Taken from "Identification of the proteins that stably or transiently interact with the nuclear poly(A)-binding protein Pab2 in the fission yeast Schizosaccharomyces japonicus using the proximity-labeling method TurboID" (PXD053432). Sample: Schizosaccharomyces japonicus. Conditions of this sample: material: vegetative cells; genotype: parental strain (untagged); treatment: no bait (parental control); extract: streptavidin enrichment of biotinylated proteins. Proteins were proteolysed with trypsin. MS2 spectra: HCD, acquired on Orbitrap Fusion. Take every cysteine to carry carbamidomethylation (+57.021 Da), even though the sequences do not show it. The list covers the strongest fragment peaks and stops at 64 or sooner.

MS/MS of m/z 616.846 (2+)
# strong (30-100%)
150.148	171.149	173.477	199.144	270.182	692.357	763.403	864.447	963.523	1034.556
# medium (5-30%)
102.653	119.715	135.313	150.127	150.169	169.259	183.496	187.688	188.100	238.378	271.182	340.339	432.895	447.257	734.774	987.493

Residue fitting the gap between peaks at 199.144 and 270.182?
Measured gap 71.038 versus residue mass 71.037: a match to alanine (A).

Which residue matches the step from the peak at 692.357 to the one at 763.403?
The gap is 71.046, which matches alanine (A), residue mass 71.037.

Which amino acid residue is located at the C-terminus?
Lysine (K)

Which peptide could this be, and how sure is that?
VVAVTASASSVNK
Conf.: high, 99%
Lower-ranked matches: none in contention

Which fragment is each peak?
a2: 171.149
b2: 199.144
b3: 270.182
y4: 447.257
y7: 692.357
y8: 763.403
y9: 864.447
y10: 963.523
y11: 1034.556

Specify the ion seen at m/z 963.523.
m/z 963.523 is assigned as y10, that is, the last 10 residues (VTASASSVNK), charge 1+.

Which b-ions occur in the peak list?
b2 and b3.

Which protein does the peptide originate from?
Pyrimidine-specific carbamoyl phosphate synthase-aspartate carbamoyl transferase (ura1, B6JX37), residues 1995 to 2007.